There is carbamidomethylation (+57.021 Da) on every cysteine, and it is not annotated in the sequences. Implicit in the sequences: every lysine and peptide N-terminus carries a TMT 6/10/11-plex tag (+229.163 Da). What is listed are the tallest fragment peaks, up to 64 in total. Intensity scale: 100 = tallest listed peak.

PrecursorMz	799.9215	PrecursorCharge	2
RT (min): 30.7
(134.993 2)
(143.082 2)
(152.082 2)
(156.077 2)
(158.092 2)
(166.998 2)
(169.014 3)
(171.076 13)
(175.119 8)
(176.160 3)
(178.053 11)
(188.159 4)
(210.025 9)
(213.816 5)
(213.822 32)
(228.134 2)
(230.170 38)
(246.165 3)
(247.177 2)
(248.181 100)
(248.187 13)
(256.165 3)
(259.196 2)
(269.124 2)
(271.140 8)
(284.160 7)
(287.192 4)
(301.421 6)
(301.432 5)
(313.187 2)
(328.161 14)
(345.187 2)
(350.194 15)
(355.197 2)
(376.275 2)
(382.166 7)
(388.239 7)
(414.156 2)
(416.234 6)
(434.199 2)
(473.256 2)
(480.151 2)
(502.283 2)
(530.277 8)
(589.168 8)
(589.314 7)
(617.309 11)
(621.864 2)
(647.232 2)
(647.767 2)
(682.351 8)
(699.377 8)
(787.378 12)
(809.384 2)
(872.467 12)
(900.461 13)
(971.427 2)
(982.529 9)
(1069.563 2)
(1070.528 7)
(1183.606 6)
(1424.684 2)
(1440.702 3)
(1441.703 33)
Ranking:
- GEGGSP(+15.99)GLP(+15.99)GIAGP(+15.99)R [75%]
- something unlisted [25%]
Observed mass: 1597.828 Da
Peak annotations: 230.170 (intact tag) | 350.194 (y7²⁺) | 328.161 (y3-NH3) | 900.461 (b8) | 872.467 (a8) | 787.378 (b7) | 617.309 (b5) | 982.529 (y10) | 699.377 (y7) | 271.140 (y2-NH3) | 175.119 (y1) | 530.277 (b4) | 682.351 (y7-NH3) | 284.160 (P(+15.99)GL internal) | 589.314 (a5) | 1070.528 (b10) | 388.239 (a2) | 416.234 (b2) | 1183.606 (b11) | 287.192 (b1) | 1069.563 (y11) | 259.196 (a1) | 345.187 (y3) | 502.283 (a4) | 473.256 (b3) | 158.092 (y1-NH3) | 355.197 (P(+15.99)GIA internal)

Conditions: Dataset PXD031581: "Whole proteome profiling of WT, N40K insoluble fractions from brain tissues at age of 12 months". Species sampled: Mus musculus. enzyme=trypsin. The fragmentation method was HCD, and the measurements were made on Q Exactive HF.